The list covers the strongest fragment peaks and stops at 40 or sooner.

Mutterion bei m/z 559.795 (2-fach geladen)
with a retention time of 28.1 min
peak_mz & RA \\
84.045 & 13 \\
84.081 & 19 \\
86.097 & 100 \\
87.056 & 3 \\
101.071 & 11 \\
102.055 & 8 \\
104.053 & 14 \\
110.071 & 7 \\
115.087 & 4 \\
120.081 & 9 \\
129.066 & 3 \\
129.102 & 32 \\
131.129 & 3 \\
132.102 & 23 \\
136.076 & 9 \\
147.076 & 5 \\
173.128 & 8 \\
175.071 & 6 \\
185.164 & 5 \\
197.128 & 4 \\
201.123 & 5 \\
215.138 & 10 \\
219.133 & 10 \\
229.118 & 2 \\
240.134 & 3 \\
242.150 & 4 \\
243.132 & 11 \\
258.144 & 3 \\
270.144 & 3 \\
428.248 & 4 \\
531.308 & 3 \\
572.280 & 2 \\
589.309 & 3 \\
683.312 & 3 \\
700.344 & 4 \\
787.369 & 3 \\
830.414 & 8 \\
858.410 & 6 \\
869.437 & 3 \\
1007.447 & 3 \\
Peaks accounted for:
- immonium L/I, 86.097
- y1, 132.102
- immonium K-NH3, 84.081
- immonium E-H2O, 84.045
- immonium Q, 101.071
- y2, 219.133
- immonium E, 102.055
- int(SS), 175.071
- y2-H2O, 201.123
- int(SS-CO), 147.076
- int(QI), 242.150
- b5, 700.344
- b2-H2O, 240.134
- b5-NH3, 683.312
- b2, 258.144
- b4, 572.280
Match: KEWQQISSL
ID confidence: firm, 98%
Formula: C50H79N13O16; Matched intensity: 58%; Protein match: Calcium homeostasis modulator protein 6 (CALHM6, Q5R3K3); Location: 255-263; Organism: Homo sapiens; Neutral mass: 1117.575 Da

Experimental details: Species: Homo sapiens. The sample: material: kidney tumour tissue; clinical group: renal cell carcinoma; extract: HLA class I immunopeptides (W6/32 immunoprecipitation); fraction: 3. Take into account that no protease digestion was applied to these peptides. For these measurements the instrument was Q Exactive HF.